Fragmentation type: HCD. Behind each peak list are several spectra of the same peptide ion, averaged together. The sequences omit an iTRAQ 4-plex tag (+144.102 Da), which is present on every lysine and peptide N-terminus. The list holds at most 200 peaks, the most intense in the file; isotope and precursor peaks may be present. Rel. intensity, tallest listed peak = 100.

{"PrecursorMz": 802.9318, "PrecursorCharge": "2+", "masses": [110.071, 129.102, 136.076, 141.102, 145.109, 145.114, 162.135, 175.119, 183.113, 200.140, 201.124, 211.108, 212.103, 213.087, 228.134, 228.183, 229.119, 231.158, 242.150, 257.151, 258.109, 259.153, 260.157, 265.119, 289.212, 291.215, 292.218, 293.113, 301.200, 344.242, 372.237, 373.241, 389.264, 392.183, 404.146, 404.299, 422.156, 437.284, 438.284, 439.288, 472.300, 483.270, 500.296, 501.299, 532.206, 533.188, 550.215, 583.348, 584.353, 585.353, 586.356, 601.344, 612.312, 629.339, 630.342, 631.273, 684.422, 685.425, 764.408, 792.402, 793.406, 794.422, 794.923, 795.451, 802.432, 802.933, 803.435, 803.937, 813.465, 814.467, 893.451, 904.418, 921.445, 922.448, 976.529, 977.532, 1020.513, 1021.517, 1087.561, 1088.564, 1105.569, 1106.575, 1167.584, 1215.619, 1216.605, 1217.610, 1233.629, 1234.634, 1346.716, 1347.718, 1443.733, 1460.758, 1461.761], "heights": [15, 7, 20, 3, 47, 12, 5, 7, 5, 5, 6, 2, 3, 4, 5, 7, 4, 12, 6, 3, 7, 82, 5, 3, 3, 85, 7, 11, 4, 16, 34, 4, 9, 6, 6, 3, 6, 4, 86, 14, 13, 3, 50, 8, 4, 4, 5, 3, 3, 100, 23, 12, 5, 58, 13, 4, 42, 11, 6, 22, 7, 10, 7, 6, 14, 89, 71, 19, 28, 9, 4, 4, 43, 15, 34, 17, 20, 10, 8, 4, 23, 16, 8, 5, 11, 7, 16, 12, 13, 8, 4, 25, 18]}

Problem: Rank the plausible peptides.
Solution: NIQEYEVFFK - firm

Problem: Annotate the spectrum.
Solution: 585.353 y3, 802.933 precursor++, 438.284 y2, 291.215 y1, 259.153 b1, 803.435 precursor++ iso1, 629.339 b4, 500.296 b3, 145.109 tag ion, 921.445 b6, 684.422 y4, 976.529 y6, 372.237 b2, 813.465 y5, 586.356 y3 iso1, 1105.569 y7, 792.402 b5, 1020.513 b7, 136.076 imm(Y), 803.937 precursor++ iso2, 977.532 y6 iso1, 1233.629 y8, 344.242 a2, 1106.575 y7 iso1, 922.448 b6 iso1, 439.288 y2 iso1, 630.342 b4 iso1, 472.300 a3, 1346.716 y9, 1234.634 y8 iso1, 231.158 a1, 601.344 a4, 293.113 internal-EY, 1216.605 y8-NH3, 685.425 y4 iso1, 794.422 precursor-NH3++, 1021.517 b7 iso1, 814.467 y5 iso1, 1087.561 y7-H2O, 1167.584 b8, 501.299 b3 iso1, 1347.718 y9 iso1, 292.218 y1 iso1, 793.406 b5 iso1, 794.923 precursor-NH3++ iso1, 258.109 internal-QE, 1217.610 y8-NH3 iso1, 392.183 internal-YEV, 764.408 a5, 201.124 internal-EV-CO, 795.451 y5-H2O, 422.156 internal-EYE, 242.150 internal-IQ, 404.146 internal-EYE-H2O, 260.157 b1 iso1, 550.215 internal-QEYE, 1215.619 y8-H2O, 612.312 b4-NH3, 893.451 a6, 229.119 internal-EV, 904.418 b6-NH3, 373.241 b2 iso1, 1088.564 y7-H2O iso1, 265.119 internal-EY-CO, 483.270 b3-NH3, 211.108 internal-EV-H2O